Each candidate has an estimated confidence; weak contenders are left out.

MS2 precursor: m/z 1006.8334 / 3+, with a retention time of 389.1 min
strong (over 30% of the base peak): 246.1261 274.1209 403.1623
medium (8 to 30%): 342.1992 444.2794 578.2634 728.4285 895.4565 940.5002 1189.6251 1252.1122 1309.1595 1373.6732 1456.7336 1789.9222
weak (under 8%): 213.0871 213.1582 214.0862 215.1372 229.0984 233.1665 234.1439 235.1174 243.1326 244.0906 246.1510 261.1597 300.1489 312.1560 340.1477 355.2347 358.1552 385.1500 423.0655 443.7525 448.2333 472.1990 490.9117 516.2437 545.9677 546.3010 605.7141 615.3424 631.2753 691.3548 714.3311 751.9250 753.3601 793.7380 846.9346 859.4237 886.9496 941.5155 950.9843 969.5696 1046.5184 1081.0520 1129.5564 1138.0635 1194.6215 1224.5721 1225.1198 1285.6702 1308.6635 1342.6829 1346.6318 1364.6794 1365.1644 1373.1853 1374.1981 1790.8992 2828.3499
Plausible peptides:
#1 C(cam)IEIDLNELEPHVNGPFTPDLGNPISK: secure, 99%
Chemical formula: C133H208N34O44S
Precursor error: -0.7 ppm
Backbone bonds with an ion: 16 of 26
From protein: Aconitate hydratase, mitochondrial (TRIADDRAFT_35443, B3RMW1)
Residues: 304-330
Measured neutral mass: 3017.478 Da
Order taken from the database: C1-I2, E8-E10, H12-V13, P16-T18, P19-D20, G22-N23, P24-I25, S26-K27
Ions assigned:
234.1439: y2
444.2794: y4
615.3424: y6
728.4285: y7
940.5002: y9
1285.6702: y12
1342.6829: y13
1456.7336: y14
846.9346: y16 2+
1789.9222: y17
895.4565: y17 2+
1081.0520: y20 2+
1138.0635: y21 2+
1252.1122: y23 2+
1308.6635: y24 2+
1373.1853: y25 2+
274.1209: b2
403.1623: b3
516.2437: b4
631.2753: b5
886.9496: y17-NH3 2+
950.9843: y18-H2O 2+
1129.5564: y21-NH3 2+
1364.6794: y25-NH3 2+
385.1500: b3-H2O
246.1261: a2
213.0871: PD internal
215.1372: IE-CO internal
235.1174: PH internal
243.1326: IE internal
244.0906: NE internal
342.1992: IDL internal
472.1990: DLNE internal

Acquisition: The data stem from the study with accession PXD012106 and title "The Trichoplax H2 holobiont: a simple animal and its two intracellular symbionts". Species of origin: Trichoplax sp. H2. Sample details: material: whole animals. Peptides were generated by digestion with trypsin. The peptide ions were fragmented by HCD; the mass spectrometer was Q Exactive.